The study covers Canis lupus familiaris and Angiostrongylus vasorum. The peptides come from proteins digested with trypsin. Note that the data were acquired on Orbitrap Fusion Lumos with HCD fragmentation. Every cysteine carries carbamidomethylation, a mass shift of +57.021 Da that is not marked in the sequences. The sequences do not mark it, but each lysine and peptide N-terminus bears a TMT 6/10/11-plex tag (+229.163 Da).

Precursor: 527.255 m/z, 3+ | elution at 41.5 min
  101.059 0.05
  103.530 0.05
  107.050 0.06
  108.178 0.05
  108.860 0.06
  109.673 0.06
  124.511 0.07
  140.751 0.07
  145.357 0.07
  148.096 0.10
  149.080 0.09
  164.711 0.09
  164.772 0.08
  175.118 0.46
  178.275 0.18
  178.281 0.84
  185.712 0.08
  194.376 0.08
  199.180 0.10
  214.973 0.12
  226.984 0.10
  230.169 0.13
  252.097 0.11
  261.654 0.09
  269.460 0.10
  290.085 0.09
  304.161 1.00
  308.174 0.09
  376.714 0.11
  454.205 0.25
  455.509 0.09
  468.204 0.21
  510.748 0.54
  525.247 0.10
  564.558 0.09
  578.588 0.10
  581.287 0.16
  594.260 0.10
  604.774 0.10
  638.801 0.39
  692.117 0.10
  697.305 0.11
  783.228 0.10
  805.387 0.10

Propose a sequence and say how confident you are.
RDNCCILDER
Confidence in the match: confident, 99%

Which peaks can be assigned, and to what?
175.118: y1; 230.169: tag ion; 304.161: y2; 308.174: b3++; 468.204: b5++; 581.287: b7++; 638.801: b8++; 805.387: y6

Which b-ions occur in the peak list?
b3, b5, b7 and b8.

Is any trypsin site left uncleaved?
The number of missed sites is 1: after R1.

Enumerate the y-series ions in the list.
y1, y2 and y6.